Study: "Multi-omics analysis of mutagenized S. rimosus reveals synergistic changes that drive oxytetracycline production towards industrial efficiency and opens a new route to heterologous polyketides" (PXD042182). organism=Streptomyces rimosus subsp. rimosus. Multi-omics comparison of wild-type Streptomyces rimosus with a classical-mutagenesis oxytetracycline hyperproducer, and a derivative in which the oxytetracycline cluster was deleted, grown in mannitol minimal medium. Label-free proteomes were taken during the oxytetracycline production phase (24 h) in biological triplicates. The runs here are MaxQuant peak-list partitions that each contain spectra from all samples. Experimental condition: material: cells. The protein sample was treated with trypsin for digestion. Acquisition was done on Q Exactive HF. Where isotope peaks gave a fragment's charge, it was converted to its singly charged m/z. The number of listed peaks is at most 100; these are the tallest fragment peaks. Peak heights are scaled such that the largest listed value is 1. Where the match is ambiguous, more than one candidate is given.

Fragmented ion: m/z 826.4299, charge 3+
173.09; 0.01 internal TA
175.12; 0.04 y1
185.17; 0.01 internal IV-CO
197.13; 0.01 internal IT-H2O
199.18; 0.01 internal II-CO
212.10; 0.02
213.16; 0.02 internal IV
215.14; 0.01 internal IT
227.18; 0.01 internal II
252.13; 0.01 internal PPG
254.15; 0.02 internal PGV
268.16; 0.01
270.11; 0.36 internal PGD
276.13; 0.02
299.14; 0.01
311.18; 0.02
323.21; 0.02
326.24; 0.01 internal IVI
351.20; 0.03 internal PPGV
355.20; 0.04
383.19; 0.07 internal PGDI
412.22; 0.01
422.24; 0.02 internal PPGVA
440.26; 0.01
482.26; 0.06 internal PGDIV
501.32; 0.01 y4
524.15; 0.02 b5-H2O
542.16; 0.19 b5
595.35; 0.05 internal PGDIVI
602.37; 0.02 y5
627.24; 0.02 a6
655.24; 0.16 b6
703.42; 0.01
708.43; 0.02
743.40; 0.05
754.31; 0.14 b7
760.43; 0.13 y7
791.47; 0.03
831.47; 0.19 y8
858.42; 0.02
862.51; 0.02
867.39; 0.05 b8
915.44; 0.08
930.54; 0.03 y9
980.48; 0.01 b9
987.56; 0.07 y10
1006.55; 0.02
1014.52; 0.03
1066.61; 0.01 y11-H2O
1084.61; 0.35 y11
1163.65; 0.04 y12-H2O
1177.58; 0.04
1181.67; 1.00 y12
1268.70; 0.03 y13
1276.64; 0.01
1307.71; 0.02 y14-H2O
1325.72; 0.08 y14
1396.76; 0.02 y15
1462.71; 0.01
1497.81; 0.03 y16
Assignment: C[Pyro-carbamidomethyl]EPGDIVIITAGSPPGVAGTTNLVR
Confidence: 0.70